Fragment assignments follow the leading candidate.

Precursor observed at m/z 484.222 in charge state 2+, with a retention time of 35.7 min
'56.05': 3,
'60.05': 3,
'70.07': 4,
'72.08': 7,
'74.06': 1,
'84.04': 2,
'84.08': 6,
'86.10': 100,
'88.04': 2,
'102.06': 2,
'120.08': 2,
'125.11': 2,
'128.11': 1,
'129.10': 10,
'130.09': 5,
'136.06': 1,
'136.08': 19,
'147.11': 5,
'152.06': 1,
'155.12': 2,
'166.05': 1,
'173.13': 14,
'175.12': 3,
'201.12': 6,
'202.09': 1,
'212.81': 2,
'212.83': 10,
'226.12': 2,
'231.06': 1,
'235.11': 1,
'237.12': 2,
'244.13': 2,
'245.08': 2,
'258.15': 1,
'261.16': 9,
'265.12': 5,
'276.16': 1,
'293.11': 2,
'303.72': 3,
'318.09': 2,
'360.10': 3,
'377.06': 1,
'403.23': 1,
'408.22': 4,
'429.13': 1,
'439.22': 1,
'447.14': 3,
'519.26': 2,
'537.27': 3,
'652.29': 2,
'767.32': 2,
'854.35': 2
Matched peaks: 60.05 (imm(S)); 84.04 (imm(E-H2O)); 84.08 (imm(K-NH3)); 86.10 (imm(L/I)); 88.04 (imm(D)); 102.06 (imm(E)); 120.08 (imm(F)); 129.10 (y1-H2O); 130.09 (y1-NH3); 147.11 (y1); 173.13 (a2); 201.12 (b2); 231.06 (internal-DD); 244.13 (y2-NH3); 245.08 (internal-DE); 261.16 (y2); 318.09 (internal-SDD); 360.10 (internal-DDE); 408.22 (y3); 447.14 (internal-SDDE); 519.26 (y4-H2O); 537.27 (y4); 652.29 (y5); 767.32 (y6); 854.35 (y7)
Sequence: LSDDEFNK
Certainty: firm
Formula: C41H62N10O17; Cleavages seen: 7 of 7; Source protein: Phosphoketolase (FTRO_0080320, A0A3F3H105); Position in protein: 694-701; Organism: Fructobacillus tropaeoli

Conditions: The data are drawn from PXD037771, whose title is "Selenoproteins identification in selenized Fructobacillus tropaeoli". The sample comes from Fructobacillus tropaeoli. Experimental condition: strain: CRL 2034; material: cell-free extract; medium: MRSf; time: 24 h growth; extract: size-exclusion chromatography selenium peak fraction, trypsin digest. The proteins had been digested by trypsin. The measurements used Q Exactive HF as the mass spectrometer and HCD for fragmentation.